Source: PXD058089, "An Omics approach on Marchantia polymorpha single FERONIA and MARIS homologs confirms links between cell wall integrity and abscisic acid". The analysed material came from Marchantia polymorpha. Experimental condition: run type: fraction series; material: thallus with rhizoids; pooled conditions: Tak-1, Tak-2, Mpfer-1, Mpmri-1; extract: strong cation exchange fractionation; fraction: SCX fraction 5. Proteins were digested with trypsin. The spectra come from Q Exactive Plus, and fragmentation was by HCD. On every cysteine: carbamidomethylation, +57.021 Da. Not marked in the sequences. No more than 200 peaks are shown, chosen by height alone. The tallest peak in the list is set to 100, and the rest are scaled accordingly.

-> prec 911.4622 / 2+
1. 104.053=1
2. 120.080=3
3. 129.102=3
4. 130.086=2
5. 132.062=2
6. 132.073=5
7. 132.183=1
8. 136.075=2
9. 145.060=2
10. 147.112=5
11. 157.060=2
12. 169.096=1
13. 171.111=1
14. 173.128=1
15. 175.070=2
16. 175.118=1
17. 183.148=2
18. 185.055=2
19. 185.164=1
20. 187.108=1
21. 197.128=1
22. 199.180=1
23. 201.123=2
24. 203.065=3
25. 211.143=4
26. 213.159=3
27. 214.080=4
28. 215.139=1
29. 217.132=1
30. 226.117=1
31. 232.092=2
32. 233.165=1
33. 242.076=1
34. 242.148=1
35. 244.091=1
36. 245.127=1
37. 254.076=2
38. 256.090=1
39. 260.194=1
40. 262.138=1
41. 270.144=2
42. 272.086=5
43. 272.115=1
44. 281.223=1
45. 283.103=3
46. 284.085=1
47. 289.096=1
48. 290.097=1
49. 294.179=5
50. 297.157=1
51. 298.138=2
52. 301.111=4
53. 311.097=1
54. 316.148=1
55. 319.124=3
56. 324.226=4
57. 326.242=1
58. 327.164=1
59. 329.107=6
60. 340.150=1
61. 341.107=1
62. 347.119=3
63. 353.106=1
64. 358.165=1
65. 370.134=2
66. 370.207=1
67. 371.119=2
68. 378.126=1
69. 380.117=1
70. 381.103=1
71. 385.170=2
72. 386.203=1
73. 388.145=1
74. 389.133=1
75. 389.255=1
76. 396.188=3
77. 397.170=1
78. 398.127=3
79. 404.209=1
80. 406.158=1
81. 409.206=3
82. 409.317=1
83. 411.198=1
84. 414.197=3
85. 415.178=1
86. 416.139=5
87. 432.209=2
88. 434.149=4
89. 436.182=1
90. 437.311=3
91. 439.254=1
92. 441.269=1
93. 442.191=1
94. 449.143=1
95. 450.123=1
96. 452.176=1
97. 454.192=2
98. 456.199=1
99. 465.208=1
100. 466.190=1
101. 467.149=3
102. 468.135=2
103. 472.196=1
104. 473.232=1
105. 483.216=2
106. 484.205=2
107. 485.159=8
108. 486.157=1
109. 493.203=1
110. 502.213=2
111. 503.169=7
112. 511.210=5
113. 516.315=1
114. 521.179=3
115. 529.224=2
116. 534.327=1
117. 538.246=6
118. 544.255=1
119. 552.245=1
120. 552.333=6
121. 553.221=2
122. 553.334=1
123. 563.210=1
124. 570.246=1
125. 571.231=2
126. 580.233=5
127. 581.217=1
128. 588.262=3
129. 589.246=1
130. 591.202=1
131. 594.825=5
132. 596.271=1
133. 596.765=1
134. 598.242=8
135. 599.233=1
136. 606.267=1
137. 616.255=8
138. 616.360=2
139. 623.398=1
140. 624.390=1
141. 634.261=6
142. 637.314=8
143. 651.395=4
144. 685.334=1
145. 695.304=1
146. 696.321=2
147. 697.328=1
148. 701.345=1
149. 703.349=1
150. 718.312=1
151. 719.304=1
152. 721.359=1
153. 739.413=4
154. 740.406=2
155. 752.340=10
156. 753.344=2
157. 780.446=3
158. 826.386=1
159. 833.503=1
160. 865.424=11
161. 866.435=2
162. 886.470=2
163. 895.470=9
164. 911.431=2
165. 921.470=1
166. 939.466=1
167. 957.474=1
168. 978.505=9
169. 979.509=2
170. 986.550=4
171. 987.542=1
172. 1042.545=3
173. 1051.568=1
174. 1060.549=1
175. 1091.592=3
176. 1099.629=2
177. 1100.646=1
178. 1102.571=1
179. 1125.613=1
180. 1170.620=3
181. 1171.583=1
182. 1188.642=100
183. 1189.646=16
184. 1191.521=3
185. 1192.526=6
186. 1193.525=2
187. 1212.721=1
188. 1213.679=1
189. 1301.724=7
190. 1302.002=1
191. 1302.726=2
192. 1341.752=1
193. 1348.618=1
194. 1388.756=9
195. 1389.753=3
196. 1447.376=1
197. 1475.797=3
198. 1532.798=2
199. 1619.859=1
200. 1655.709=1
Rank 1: DSSGSSLPLLLDVEDFK
Reliability: almost certain
Competing matches: -
Elemental formula: C80H128N18O30
Backbone bonds with an ion: 15 of 16
Peak assignments: 120.080 immonium F, 129.102 y1-18, 130.086 y1-17, 145.060 int SG, 147.112 y1, 173.128 int SL-28, 175.070 a2, 183.148 int LP-28, 185.055 b2-18, 201.123 int SL, 203.065 b2, 211.143 int LP, 214.080 int SSG-18, 232.092 int SSG, 272.086 b3-18, 290.097 b3, 294.179 y2, 319.124 a4, 324.226 int LPL, 329.107 b4-18, 347.119 b4, 409.206 y3, 416.139 b5-18, 434.149 b5, 437.311 int LPLL, 441.269 int LLDV, 503.169 b6-18, 521.179 b6, 538.246 y4, 552.333 int PLLLD, 553.334 int PLLLD iso1, 594.825 y10^2, 606.267 a7, 616.255 b7-18, 634.261 b7, 637.314 y5, 752.340 y6, 753.344 y6 iso1, 826.386 b9-18, 865.424 y7, 866.435 y7 iso1, 939.466 b10-18, 957.474 b10, 978.505 y8, 979.509 y8 iso1, 1091.592 y9, 1188.642 y10, 1189.646 y10 iso1, 1301.724 y11, 1302.726 y11 iso1, 1388.756 y12, 1389.753 y12 iso1, 1475.797 y13, 1532.798 y14